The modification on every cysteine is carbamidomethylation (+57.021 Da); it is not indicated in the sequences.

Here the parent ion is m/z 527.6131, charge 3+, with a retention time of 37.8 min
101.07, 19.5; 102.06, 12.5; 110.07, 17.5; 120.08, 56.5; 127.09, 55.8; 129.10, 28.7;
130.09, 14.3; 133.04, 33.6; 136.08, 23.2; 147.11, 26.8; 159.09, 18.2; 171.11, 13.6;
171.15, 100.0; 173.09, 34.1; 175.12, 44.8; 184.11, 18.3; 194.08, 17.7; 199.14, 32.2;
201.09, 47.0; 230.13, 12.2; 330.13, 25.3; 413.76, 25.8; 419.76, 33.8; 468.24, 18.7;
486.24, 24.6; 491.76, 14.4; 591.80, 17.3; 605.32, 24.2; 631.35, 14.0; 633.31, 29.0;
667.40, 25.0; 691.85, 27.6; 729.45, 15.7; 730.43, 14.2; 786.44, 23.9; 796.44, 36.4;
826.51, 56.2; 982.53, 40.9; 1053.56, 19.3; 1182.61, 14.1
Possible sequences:
- VVAEEAWENHLKR 99%
Chemical formula: C70H109N21O21
Precursor error: +4.3 ppm
Explained intensity: 40%
Bond coverage: 7 of 12
Taxon: Homo sapiens
Precursor neutral mass: 1579.817 Da
Fragment assignments:
171.15: a2
175.12: y1
982.53: y7
796.44: y6
199.14: b2
691.85: y11^2
330.13: internal AEE
667.40: y5
1053.56: y8
159.09: Imm-W
110.07: Imm-H
591.80: y9^2
491.76: y7^2
1182.61: y9
102.06: Imm-E

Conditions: The sample was taken from Homo sapiens. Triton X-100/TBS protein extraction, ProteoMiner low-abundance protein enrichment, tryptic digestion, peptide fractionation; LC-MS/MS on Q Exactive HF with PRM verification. The sample: material: liver tissue; method: LC-MS/MS, Q Exactive HF. Digested with trypsin. Fragmentation = HCD.